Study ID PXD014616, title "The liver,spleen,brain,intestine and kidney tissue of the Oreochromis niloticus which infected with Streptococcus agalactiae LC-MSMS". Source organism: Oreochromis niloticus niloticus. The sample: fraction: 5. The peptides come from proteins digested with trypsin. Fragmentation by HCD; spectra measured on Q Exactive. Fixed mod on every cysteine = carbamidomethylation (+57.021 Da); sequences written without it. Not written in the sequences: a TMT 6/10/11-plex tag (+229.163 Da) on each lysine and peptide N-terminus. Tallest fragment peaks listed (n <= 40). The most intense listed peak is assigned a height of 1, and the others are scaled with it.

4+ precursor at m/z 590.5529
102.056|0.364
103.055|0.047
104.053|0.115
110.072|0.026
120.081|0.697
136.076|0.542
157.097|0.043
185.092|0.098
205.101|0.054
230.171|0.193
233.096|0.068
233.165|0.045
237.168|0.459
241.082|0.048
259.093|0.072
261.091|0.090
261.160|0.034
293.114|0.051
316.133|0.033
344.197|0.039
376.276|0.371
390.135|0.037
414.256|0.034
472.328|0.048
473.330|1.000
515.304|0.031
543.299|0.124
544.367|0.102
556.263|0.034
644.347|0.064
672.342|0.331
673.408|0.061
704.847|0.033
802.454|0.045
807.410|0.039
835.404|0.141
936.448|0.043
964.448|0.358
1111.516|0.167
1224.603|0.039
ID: PSEEYEFLTTMEEAPK, high
Precursor mass error: +5.0 ppm; Organism: Oreochromis niloticus; Observed mass: 2358.182 Da; Order taken from the database: P1-S2, T9-M11
Assignments:
376.28: y1
473.33: y2
237.17: y2^2
544.37: y3
673.41: y4
802.45: y5
414.26: b2
543.30: b3
672.34: b4
835.40: b5
964.45: b6
1111.52: b7
1224.60: b8
515.30: a3
644.35: a4
807.41: a5
936.45: a6
205.10: int(TM-28)
233.10: int(TM)
233.17: int(FL-28)
241.08: int(EE-18)
259.09: int(EE)
261.09: int(ME)
261.16: int(FL)
293.11: int(EY)
390.14: int(MEE)
102.06: Imm-E
104.05: Imm-M
120.08: Imm-F
136.08: Imm-Y
230.17: cleaved tag